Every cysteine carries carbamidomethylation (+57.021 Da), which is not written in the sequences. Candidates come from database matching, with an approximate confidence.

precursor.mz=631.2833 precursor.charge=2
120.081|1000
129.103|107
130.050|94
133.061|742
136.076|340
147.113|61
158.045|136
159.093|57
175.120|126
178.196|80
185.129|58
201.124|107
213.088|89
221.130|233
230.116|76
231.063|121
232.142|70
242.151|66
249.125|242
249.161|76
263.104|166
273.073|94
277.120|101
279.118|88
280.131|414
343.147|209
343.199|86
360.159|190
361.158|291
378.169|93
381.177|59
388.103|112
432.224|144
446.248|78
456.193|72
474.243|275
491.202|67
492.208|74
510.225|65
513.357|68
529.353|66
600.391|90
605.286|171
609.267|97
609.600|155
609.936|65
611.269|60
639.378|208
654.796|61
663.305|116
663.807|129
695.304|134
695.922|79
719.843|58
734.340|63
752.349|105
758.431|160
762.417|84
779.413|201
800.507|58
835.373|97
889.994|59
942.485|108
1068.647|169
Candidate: MTQIMFETFN [secure, 99%]
Mods: none
Molecular formula: C56H84N12O17S2
Monoisotopic mass: 1260.5519 Da
Error: +0.1 ppm
Cleavages seen: 7 of 9
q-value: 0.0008
Cleavage: one end was not made by the enzyme
Residues the ladder does not order: M1-Q3
Annotated peaks:
imm F: 120.081
y1: 133.061
y2-NH3: 263.104
y2: 280.131
b3-H2O: 343.147
int. TQI: 343.199
int. FET-H2O: 360.159
b3: 361.158
int. FET: 378.169
y3: 381.177
a4: 446.248
b4: 474.243
y4-H2O: 492.208
y4: 510.225
b5: 605.286
b6-H2O: 734.340
b6: 752.349

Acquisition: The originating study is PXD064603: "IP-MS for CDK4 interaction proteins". The sample derives from Homo sapiens. Sample conditions: strain: HEK-293T; material: cells; genotype: Flag empty vector; treatment: anti-Flag immunoprecipitation; time: 48 h after transfection; extract: Flag M2-agarose pull-down, SDS-PAGE. Protein digestion was performed with trypsin. Acquired on Orbitrap Fusion Lumos with HCD.